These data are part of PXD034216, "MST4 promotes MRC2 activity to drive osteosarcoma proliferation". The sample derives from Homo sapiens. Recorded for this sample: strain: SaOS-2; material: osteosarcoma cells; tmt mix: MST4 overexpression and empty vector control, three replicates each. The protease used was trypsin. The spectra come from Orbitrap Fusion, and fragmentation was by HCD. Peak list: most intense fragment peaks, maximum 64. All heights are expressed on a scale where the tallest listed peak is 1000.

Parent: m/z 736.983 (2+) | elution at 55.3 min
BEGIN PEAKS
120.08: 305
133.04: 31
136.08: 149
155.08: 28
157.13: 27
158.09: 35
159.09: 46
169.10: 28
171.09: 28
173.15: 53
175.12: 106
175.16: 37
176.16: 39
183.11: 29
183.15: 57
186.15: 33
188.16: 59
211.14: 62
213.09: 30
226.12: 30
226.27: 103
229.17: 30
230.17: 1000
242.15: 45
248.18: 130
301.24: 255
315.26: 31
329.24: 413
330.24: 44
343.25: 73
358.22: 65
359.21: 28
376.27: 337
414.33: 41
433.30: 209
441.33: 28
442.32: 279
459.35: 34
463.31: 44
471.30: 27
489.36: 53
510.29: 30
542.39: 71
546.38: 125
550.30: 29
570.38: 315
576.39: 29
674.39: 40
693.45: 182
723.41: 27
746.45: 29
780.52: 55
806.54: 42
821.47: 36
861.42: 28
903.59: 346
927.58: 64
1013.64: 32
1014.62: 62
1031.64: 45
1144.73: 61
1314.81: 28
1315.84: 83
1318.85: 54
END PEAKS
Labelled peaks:
376.27	y1 +K(tmt)
433.30	y2 +G
546.38	y3 +L
693.45	y4 +F
806.54	y5 +I
903.59	y6 +P
1031.64	y7 +Q
1144.73	y8 +I
329.24	b1 +(tmt)-V
442.32	b2 +I
570.38	b3 +Q
780.52	b5 +PI
927.58	b6 +F
1014.62	y7-NH3
301.24	a1
414.33	a2
542.39	a3
183.15	internal PI-CO
211.14	internal PI
226.12	internal QP
242.15	internal IQ
120.08	imm(F)
230.17	cleaved tag
Likeliest peptide: (tmt)-VIQPIFLGK(tmt)
Posterior probability: 99%
Other candidates: none found
Elemental formula: C66[13C]8H123N13[15N]2O15 | Calculated mass: 1471.9532 Da | Bond coverage: 8 of 8 | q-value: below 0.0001 | From protein: ATP-binding cassette sub-family C member 4 (ABCC4, O15439) | Location: 107-115 | Organism: Homo sapiens | Order taken from the database: none